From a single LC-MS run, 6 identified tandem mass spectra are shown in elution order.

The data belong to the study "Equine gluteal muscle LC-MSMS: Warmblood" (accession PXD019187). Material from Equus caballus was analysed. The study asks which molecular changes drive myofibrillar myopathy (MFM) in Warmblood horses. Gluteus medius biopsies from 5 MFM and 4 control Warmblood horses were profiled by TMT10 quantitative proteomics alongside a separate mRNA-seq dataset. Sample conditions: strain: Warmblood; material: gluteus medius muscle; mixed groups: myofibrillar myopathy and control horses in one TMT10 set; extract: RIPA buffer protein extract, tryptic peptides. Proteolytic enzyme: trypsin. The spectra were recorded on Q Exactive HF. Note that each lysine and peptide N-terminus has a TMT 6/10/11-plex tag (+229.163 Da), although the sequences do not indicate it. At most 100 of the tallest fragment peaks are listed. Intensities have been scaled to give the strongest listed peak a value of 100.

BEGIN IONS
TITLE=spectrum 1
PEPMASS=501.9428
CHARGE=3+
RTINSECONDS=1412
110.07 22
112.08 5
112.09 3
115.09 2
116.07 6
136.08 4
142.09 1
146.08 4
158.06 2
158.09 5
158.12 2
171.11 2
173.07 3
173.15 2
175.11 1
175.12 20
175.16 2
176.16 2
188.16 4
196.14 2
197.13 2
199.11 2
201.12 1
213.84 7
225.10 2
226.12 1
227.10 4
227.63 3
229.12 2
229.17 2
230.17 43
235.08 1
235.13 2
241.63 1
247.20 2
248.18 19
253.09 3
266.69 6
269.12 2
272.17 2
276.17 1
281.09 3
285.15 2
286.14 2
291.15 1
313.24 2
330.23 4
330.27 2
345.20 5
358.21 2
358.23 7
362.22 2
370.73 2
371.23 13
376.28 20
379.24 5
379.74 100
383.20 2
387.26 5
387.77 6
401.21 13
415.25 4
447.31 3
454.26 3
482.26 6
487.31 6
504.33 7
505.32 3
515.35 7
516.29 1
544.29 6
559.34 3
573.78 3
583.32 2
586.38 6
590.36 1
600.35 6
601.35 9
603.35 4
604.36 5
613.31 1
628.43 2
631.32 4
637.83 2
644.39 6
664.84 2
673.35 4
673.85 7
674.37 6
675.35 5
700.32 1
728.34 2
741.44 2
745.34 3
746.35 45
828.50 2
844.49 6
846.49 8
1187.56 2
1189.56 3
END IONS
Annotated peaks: 376.28 = y1, 266.69 = y2²⁺, 379.74 = y4²⁺, 358.23 = b1, 415.25 = b2, 544.29 = b3, 631.32 = b4, 746.35 = b5, 515.35 = y2-NH3, 644.39 = y3-NH3, 741.44 = y4-NH3, 370.73 = y4-H2O²⁺, 371.23 = y4-NH3²⁺, 613.31 = b4-H2O, 728.34 = b5-H2O, 330.23 = a1, 516.29 = a3, 383.20 = int(PER), 112.09 = immonium R-NH3, 230.17 = whole tag
Sequence: QGESDPERK (confidence 0.99)
Residues the ladder does not order: P6-E7

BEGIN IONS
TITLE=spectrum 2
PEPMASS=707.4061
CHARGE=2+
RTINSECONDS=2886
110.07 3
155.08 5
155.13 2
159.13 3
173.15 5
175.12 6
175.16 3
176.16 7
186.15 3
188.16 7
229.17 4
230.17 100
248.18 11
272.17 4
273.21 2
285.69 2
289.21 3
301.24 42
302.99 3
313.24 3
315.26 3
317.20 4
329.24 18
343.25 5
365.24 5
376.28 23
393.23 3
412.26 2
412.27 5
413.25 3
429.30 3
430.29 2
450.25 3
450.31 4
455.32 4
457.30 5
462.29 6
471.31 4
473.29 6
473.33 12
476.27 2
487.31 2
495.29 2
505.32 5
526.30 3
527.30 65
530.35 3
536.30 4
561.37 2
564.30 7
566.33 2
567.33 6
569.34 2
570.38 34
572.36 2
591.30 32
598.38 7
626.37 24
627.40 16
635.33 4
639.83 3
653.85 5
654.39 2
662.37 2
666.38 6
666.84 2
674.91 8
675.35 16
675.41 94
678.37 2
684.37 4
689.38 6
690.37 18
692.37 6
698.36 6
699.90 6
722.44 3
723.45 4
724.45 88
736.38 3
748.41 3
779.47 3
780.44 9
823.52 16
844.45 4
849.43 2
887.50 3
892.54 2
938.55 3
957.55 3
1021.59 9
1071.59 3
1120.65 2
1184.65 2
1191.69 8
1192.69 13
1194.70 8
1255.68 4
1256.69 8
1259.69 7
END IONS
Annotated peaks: 376.28 = y1, 473.33 = y2, 570.38 = y3, 627.40 = y4, 724.45 = y5, 823.52 = y6, 938.55 = y7, 329.24 = b1, 476.27 = b2, 591.30 = b3, 690.37 = b4, 844.45 = b6, 455.32 = y2-H2O, 1021.59 = y8-CH4SO, 412.27 = b2-CH4SO, 527.30 = b3-CH4SO, 626.37 = b4-CH4SO, 780.44 = b6-CH4SO, 301.24 = a1, 662.37 = a4, 675.41 = precursor-CH4SO²⁺, 230.17 = whole tag
Sequence: VM(ox)DVPGPPK (confidence 0.99)
From protein: Titin (TTN, A0A5F5PKC5)
Residues the ladder does not order: none

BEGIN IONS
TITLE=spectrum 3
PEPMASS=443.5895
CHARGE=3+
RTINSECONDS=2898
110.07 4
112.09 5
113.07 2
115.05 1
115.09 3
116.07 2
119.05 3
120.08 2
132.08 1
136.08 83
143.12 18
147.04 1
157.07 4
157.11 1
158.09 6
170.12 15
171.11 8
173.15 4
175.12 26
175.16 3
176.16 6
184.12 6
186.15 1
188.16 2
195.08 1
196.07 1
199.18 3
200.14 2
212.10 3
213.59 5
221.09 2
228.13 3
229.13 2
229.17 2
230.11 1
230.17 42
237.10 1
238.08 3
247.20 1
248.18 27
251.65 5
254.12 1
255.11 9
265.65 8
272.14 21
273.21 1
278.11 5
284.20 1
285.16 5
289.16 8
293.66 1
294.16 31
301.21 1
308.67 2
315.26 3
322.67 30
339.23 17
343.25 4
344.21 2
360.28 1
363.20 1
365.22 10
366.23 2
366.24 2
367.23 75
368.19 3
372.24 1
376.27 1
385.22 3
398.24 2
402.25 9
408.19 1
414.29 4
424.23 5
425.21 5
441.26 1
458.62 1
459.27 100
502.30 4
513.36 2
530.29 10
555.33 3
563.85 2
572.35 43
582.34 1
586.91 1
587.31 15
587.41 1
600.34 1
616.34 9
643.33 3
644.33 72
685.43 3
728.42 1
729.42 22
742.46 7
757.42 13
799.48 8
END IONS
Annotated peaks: 175.12 = y1, 289.16 = y2, 402.25 = y3, 459.27 = y4, 572.35 = y5, 685.43 = y6, 742.46 = y7, 799.48 = y8, 367.23 = b1, 184.12 = b1²⁺, 530.29 = b2, 265.65 = b2²⁺, 587.31 = b3, 294.16 = b3²⁺, 644.33 = b4, 322.67 = b4²⁺, 757.42 = b5, 157.11 = y1-H2O, 158.09 = y1-NH3, 272.14 = y2-NH3, 385.22 = y3-NH3, 441.26 = y4-H2O, 555.33 = y5-NH3, 285.16 = b3-H2O²⁺, 339.23 = a1, 502.30 = a2, 616.34 = a4, 729.42 = a5, 115.05 = int(GG), 143.12 = int(GL-CO), 171.11 = int(GL), 200.14 = int(LN-CO), 221.09 = int(YG), 228.13 = int(LN), 278.11 = int(YGG), 284.20 = int(GLI), 398.24 = int(IGLN), 110.07 = immonium H, 112.09 = immonium R-NH3, 136.08 = immonium Y, 230.17 = whole tag
Sequence: HYGGLIGLNR (confidence 0.99)
Residues the ladder does not order: none

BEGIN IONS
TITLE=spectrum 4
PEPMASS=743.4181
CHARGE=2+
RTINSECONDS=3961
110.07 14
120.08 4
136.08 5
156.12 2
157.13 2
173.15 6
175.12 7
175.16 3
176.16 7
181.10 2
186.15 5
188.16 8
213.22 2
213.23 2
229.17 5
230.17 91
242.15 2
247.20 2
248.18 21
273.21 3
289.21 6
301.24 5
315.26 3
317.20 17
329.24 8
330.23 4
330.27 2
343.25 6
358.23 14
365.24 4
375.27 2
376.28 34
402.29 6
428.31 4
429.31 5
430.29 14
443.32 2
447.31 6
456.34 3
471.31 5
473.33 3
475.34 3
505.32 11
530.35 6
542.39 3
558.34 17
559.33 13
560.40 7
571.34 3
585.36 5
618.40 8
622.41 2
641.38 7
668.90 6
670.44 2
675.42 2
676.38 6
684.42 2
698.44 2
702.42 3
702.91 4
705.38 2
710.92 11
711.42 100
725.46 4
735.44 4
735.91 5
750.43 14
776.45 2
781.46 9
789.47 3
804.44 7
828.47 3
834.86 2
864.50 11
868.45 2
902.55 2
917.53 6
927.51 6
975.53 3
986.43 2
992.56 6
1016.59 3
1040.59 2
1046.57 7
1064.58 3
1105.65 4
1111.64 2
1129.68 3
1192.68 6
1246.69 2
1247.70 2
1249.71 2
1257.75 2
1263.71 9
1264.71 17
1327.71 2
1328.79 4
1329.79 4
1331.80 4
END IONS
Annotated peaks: 376.28 = y1, 505.32 = y2, 618.40 = y3, 781.46 = y4, 317.20 = b1, 430.29 = b2, 558.34 = b3, 705.38 = b4, 868.45 = b5, 864.50 = y5-CH4SO, 992.56 = y6-CH4SO, 1105.65 = y7-CH4SO, 641.38 = b4-CH4SO, 804.44 = b5-CH4SO, 917.53 = b6-CH4SO, 1046.57 = b7-CH4SO, 289.21 = a1, 402.29 = a2, 530.35 = a3, 711.42 = precursor-CH4SO²⁺, 136.08 = immonium Y, 230.17 = whole tag
Sequence: SLQM(ox)YLEK (confidence 0.99)
From protein: Enoyl-CoA delta isomerase 1, mitochondrial (ECI1, A0A9L0T0L9)
Residues the ladder does not order: none
Another precursor seems to contribute: QINLNDLAK (2+, m/z 743.95): 447.31 = y2, 471.31 = b2, 560.40 = y3, 585.36 = b3, 675.42 = y4, 698.44 = b4, 789.47 = y5, 902.55 = y6, 927.51 = b6, 1016.59 = y7, 1040.59 = b7, 1129.68 = y8

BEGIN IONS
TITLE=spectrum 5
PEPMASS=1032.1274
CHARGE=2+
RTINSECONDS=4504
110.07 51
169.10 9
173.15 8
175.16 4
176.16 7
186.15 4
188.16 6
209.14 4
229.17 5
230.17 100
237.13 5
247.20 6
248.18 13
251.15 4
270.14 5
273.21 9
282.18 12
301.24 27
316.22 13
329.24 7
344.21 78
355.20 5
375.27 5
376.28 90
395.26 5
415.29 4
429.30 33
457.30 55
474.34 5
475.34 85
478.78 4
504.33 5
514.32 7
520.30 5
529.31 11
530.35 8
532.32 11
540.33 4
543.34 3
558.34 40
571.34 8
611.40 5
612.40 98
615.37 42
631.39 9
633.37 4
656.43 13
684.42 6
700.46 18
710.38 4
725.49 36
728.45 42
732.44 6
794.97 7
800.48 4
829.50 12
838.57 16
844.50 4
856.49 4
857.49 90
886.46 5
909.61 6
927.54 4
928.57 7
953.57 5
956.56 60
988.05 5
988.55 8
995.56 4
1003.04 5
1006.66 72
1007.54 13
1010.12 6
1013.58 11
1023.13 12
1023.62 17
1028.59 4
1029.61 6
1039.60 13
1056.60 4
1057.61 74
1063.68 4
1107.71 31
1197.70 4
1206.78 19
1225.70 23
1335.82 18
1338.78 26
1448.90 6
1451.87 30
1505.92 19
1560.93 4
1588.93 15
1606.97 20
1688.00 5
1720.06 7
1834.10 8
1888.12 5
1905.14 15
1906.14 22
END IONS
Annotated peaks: 376.28 = y1, 475.34 = y2, 612.40 = y3, 725.49 = y4, 838.57 = y5, 909.61 = y6, 1006.66 = y7, 1107.71 = y8, 1206.78 = y9, 1335.82 = y10, 1448.90 = y11, 1505.92 = y12, 1606.97 = y13, 1720.06 = y14, 344.21 = b1, 457.30 = b2, 558.34 = b3, 615.37 = b4, 728.45 = b5, 857.49 = b6, 956.56 = b7, 1057.61 = b8, 1225.70 = b10, 1338.78 = b11, 1451.87 = b12, 1588.93 = b13, 794.97 = b13²⁺, 1688.00 = b14, 844.50 = b14²⁺, 540.33 = b3-H2O, 1039.60 = b8-H2O, 316.22 = a1, 429.30 = a2, 530.35 = a3, 700.46 = a5, 829.50 = a6, 928.57 = a7, 1029.61 = a8, 1197.70 = a10, 1560.93 = a13, 1023.13 = precursor-H2O²⁺, 1023.62 = precursor-NH3²⁺, 169.10 = int(PA), 209.14 = int(HV-CO), 237.13 = int(HV), 251.15 = int(LH), 270.14 = int(TPA), 282.18 = int(PAL), 395.26 = int(PALL), 532.32 = int(PALLH), 631.39 = int(PALLHV), 110.07 = immonium H, 230.17 = whole tag
Sequence: NLTGLEVTPALLHVK (confidence 0.99)
From protein: Nebulin (NEB, F6U1P4)
Residues the ladder does not order: none

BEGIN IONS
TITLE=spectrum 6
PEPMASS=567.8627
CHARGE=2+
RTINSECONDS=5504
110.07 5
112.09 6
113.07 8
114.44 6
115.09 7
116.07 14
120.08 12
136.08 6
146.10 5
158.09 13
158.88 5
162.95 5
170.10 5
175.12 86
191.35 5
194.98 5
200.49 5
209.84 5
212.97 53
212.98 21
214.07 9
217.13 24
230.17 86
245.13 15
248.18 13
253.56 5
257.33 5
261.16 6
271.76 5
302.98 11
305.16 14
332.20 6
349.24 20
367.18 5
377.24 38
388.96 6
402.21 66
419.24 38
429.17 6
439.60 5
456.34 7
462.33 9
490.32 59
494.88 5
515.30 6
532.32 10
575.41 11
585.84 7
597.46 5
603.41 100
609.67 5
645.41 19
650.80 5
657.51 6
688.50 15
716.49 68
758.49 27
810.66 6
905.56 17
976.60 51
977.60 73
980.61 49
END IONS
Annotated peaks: 175.12 = y1, 419.24 = y3, 532.32 = y4, 645.41 = y5, 758.49 = y6, 377.24 = b1, 490.32 = b2, 603.41 = b3, 716.49 = b4, 158.09 = y1-NH3, 305.16 = y2-NH3, 402.21 = y3-NH3, 515.30 = y4-NH3, 349.24 = a1, 462.33 = a2, 575.41 = a3, 688.50 = a4, 217.13 = int(PF-CO), 245.13 = int(PF), 112.09 = immonium R-NH3, 120.08 = immonium F, 230.17 = whole tag
Sequence: FLLLPFR (confidence 0.99)
From protein: N-acylglucosamine 2-epimerase (RENBP, F7B0V7)
Residues the ladder does not order: P5-F6